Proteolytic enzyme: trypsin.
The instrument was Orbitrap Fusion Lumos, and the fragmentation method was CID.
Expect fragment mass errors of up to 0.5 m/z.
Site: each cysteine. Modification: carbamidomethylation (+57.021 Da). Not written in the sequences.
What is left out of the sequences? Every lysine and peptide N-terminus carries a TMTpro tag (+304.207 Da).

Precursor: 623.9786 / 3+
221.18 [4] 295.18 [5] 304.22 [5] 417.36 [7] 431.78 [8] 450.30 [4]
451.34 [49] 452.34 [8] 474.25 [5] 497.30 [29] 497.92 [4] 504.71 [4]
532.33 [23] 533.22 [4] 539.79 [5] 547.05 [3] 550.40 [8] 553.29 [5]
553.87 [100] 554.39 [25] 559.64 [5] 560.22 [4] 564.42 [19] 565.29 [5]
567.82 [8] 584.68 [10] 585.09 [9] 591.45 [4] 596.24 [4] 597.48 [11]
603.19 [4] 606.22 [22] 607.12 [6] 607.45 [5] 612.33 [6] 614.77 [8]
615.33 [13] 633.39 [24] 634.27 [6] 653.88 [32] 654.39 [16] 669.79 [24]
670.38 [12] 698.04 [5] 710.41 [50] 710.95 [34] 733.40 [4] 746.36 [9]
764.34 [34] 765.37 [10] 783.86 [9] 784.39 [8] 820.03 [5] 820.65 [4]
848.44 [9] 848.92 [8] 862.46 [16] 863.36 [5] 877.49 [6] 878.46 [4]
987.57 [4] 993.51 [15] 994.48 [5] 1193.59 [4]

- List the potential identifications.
  ADEIEMIMTDLER
Confidence: very strong

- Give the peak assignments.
  y2+ at 304.22; y3+ at 417.36; b5++ at 431.78; b6++ at 497.30; y8++ at 504.71; y4+ at 532.33; y4+ iso1 at 533.22; b7++ at 553.87; y5-H2O+ at 615.33; y5+ at 633.39; y5+ iso1 at 634.27; b9++ at 669.79; b4+ at 733.40; y6-H2O+ at 746.36; y6+ at 764.34; y6+ iso1 at 765.37; b11++ at 783.86; b12++ at 848.44; b5+ at 862.46; b5+ iso1 at 863.36; y7+ at 877.49; y7+ iso1 at 878.46; b6+ at 993.51; b6+ iso1 at 994.48

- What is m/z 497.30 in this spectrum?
  Ion b6++ is the peak at m/z 497.30: the first 6 residues (ADEIEM), charge 2+.